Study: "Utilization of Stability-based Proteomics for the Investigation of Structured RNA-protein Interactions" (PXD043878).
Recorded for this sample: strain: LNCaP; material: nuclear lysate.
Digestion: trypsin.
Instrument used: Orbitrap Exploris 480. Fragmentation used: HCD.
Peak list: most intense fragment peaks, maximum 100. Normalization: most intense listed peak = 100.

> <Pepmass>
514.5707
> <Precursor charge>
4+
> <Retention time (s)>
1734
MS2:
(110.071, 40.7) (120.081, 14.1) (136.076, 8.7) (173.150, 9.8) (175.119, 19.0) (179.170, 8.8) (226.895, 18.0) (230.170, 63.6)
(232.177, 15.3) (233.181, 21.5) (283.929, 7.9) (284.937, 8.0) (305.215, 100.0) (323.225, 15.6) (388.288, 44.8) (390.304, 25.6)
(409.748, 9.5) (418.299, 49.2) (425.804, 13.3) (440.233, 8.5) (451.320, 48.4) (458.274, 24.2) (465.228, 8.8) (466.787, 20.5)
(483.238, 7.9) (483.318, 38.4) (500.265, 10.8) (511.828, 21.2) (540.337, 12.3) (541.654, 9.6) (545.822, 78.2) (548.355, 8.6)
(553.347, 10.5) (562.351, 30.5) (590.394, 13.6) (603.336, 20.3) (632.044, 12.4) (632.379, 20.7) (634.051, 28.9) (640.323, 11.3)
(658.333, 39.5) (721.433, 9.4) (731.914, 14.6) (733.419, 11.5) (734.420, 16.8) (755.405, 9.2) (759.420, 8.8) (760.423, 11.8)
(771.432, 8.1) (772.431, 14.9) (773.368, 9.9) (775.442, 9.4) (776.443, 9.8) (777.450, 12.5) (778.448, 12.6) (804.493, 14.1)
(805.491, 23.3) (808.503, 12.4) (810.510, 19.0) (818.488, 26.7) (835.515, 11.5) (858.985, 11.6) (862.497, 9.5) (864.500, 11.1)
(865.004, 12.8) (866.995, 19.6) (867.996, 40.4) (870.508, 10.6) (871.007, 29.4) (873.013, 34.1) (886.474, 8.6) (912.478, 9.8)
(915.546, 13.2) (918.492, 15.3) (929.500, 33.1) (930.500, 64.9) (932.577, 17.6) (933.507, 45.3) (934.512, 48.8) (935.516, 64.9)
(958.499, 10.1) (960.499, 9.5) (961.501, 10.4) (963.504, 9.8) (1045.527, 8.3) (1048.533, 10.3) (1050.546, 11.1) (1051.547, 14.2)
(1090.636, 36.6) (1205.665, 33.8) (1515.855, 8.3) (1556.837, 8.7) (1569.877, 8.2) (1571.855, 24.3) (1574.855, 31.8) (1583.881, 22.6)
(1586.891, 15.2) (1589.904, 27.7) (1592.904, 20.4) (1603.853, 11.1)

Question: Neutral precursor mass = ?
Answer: Evaluating 4 × (m/z − 1.00728) gives 2054.254 Da.

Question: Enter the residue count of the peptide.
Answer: 10 residues in total.

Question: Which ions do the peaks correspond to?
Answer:
305.215,whole tag
390.304,a1
409.748,y4-NH3(2+)
418.299,b1
425.804,b2(2+)
451.320,y1
458.274,y5-NH3(2+)
466.787,y5(2+)
483.318,b3(2+)
511.828,b4(2+)
545.822,y7(2+)
553.347,b5-H2O(2+)
562.351,b5(2+)
590.394,y2-NH3
603.336,y8(2+)
721.433,y3-NH3
818.488,y4-NH3
835.515,y4
915.546,y5-NH3
1090.636,y7
1205.665,y8

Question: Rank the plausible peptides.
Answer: {"(+304.21)-IK(+304.21)N(+0.98)GTPPMRK(+304.21)": "confident"}